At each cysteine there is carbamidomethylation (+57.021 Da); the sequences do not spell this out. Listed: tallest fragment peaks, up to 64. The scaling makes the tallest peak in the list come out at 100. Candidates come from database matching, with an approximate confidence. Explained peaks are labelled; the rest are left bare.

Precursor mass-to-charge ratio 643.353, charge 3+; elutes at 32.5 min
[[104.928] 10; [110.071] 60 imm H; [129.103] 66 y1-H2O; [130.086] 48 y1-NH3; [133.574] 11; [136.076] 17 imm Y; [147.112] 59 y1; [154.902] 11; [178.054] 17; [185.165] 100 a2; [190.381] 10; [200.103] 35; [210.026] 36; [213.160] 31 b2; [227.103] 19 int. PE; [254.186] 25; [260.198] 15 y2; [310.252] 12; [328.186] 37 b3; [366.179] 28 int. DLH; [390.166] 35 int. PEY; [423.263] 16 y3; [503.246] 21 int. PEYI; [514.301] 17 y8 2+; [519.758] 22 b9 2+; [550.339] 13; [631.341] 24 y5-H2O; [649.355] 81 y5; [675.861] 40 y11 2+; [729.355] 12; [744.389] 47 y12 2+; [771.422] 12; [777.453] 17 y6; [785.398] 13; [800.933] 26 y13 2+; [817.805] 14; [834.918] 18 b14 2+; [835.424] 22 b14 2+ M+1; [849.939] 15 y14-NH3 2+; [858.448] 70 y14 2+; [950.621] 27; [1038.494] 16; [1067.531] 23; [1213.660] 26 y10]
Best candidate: LVDLHHGEHLKPEYIK
Reliability: secure, 99%
Chemical formula: C89H138N24O24 | Bonds covered: 12 of 15 | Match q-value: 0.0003 | Precursor neutral mass: 1927.037 Da | Residues the ladder does not order: L1-V2, G7-E8, P12-E13

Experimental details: The protease here was trypsin. Fragmentation: HCD; instrument: Q Exactive.